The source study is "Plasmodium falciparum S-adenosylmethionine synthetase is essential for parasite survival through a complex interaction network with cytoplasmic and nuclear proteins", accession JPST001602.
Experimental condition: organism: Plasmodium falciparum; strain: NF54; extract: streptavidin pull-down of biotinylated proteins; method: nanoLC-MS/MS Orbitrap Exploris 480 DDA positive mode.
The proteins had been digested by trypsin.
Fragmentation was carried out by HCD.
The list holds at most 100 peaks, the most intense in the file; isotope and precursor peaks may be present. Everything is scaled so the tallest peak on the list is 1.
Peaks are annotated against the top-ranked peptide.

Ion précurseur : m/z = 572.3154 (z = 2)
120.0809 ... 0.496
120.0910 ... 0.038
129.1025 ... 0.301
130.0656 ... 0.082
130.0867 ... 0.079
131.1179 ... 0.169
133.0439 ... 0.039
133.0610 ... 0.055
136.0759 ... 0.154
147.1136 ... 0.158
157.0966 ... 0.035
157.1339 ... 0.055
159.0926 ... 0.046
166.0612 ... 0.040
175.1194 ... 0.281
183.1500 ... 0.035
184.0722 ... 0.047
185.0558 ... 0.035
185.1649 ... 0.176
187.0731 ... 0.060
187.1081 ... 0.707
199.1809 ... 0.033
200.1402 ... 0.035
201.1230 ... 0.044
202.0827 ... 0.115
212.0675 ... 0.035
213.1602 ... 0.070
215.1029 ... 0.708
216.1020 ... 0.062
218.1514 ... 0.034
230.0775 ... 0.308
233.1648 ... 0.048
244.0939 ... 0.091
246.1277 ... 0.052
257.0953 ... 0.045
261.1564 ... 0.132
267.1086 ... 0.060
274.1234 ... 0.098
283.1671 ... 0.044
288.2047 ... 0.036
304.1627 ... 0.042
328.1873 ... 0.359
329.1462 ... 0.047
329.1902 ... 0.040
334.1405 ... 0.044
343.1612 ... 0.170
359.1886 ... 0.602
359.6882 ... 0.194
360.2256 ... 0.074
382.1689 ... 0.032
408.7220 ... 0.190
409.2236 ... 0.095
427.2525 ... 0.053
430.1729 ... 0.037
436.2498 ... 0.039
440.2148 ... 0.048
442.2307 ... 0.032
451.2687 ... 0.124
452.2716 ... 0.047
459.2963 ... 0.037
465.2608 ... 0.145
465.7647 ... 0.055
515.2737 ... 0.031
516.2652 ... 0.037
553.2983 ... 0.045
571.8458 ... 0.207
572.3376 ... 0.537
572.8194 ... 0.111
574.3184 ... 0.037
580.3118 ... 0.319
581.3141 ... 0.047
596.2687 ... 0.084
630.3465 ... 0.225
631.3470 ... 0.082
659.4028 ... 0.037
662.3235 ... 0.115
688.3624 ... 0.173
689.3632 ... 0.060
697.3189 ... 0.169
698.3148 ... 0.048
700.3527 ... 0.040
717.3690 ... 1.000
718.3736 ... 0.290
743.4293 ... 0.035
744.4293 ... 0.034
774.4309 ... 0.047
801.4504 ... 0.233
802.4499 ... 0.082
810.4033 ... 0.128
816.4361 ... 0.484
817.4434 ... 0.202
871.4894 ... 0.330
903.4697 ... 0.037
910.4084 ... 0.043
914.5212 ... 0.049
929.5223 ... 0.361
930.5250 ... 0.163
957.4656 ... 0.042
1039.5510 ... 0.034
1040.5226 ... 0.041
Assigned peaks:
175.12	y1
288.20	y2
451.27	y3
580.31	y4
717.37	y5
359.19	y5^2
816.44	y6
408.72	y6^2
929.52	y7
465.26	y7^2
215.10	b2
328.19	b3
427.25	b4
187.11	a2
185.16	int(VL-CO)
213.16	int(VL)
267.11	int(HE)
430.17	int(HEY)
136.08	immonium Y
329.19	b3 M+1
359.69	y5^2 M+1
409.22	y6^2 M+1
452.27	y3 M+1
465.76	y7^2 M+1
581.31	y4 M+1
718.37	y5 M+1
817.44	y6 M+1
930.53	y7 M+1
Peptide call: DVLVHEYLR (99%)
Modified residues: none
Explained intensity: 51%
Observed mass: 1142.616 Da
Order not fixed by the main ion series: D1-V2